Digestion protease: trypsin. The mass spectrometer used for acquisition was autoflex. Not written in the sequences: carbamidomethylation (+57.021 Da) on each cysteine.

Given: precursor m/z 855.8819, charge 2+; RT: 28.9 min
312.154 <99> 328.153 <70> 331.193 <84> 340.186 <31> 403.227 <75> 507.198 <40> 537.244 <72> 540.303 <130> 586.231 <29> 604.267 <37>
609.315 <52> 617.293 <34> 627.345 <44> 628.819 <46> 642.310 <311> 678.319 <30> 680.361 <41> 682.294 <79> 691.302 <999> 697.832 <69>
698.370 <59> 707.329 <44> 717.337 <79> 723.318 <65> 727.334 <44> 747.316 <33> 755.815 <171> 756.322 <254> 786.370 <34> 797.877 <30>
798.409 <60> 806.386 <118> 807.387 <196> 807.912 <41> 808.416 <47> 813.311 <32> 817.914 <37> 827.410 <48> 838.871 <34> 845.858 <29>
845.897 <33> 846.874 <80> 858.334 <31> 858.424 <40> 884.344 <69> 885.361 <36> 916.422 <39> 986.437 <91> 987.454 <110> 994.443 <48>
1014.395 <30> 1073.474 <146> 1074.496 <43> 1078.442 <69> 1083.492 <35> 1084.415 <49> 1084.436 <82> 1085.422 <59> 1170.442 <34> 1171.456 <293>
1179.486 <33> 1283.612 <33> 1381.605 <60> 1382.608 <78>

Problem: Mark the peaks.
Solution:
403.227,y3
884.344,y7
507.198,y8(2+)
1084.436,y9
1171.456,y10
586.231,y10(2+)
1381.605,y12
691.302,y12(2+)
755.815,y13(2+)
540.303,b5
627.345,b6
698.370,b7
827.410,b8
642.310,y5-H2O
786.370,y7-H3PO4
986.437,y9-H3PO4
1073.474,y10-H3PO4
537.244,y10-H3PO4(2+)
1283.612,y12-H3PO4
682.294,y12-H2O(2+)
747.316,y13-NH3(2+)
312.154,b3-H2O
609.315,b6-H2O
680.361,b7-H2O
846.874,precursor-H2O(2+)
340.186,int(EPI)
756.322,y13(2+) iso1
1382.608,y12 iso1

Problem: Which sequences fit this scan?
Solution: VTEPISAES[Phospho]GEQVER (firm)